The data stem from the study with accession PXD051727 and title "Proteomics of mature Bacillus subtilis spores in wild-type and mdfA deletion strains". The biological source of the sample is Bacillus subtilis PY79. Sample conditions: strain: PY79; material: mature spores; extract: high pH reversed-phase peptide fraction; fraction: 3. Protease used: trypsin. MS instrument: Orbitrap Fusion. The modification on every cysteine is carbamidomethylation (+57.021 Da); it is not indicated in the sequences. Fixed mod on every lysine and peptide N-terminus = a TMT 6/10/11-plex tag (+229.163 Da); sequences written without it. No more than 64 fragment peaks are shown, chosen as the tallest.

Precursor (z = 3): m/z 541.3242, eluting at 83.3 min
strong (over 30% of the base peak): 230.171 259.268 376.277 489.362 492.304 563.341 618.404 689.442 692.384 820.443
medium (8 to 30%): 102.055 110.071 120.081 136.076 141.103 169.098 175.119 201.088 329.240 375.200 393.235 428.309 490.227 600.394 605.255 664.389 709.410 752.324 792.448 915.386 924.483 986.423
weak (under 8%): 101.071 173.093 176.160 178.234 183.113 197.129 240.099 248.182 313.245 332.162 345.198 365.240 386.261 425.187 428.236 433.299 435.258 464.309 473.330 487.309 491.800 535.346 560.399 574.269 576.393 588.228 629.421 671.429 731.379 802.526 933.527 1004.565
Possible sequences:
1. YVAEQIAELK, near certain, 99%
Modifications: only the fixed ones | Elemental formula: C69[13C]8H126N14[15N]2O21 | Error: +0.9 ppm | Matched intensity: 64% | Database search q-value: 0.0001 | Protein: Uncharacterized metal-dependent hydrolase YabD (yabD, P37545) | Organism: Bacillus subtilis | Stretches of unproven order: none
Identified fragments: imm. Q = 101.071, imm. E = 102.055, imm. Y = 136.076, int(AE-CO) = 173.093, int(AE) = 201.088, whole tag = 230.171, a1 = 365.240, y1 = 376.277, b1 = 393.235, a2 = 464.309, y2 = 489.362, b2 = 492.304, a3 = 535.346, b3 = 563.341, y3-H2O = 600.394, y3 = 618.404, a4 = 664.389, y4-H2O = 671.429, y4 = 689.442, b4 = 692.384, a5 = 792.448, y5 = 802.526, b5 = 820.443, b6 = 933.527, b7 = 1004.565